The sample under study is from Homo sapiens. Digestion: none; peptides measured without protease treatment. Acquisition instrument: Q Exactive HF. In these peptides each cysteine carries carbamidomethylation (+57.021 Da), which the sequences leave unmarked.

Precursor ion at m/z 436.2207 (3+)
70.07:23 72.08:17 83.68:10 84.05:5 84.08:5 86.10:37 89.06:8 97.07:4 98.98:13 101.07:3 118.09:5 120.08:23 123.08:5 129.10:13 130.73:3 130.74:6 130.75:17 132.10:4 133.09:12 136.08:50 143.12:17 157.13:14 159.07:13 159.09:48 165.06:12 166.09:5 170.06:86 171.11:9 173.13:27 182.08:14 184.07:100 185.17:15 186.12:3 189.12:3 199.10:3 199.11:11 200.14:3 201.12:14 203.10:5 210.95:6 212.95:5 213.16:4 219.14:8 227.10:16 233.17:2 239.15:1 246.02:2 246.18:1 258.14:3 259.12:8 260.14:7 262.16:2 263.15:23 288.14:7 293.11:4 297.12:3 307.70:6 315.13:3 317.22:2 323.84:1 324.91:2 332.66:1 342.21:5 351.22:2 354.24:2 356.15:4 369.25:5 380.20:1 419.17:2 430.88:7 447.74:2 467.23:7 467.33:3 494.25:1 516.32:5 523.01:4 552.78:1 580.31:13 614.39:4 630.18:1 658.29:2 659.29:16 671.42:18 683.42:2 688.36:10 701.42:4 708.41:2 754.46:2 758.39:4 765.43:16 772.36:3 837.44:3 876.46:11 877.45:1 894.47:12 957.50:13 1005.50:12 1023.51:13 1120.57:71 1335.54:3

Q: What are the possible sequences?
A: WPEEGKLREY - 99%

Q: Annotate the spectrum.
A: 182.08 y1+, 467.23 y3+, 580.31 y4+, 708.41 y5+, 765.43 y6+, 894.47 y7+, 447.74 y7++, 1023.51 y8+, 1120.57 y9+, 293.11 y2-H2O+, 876.46 y7-H2O+, 877.45 y7-NH3+, 1005.50 y8-H2O+, 356.15 int PEE, 70.07 immonium P, 84.05 immonium E-H2O, 84.08 immonium K-NH3, 86.10 immonium L/I, 136.08 immonium Y, 159.09 immonium W

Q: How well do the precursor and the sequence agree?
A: The mass error is +3.8 ppm, as the calculated m/z is 436.2191.

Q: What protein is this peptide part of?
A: Serine/threonine-protein phosphatase 1 regulatory subunit 10 (PPP1R10, Q96QC0), residues 401 to 410.

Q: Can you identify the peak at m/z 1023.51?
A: The peak at m/z 1023.51 is assigned to y8+, which represents the last 8 residues (EEGKLREY), charge 1+.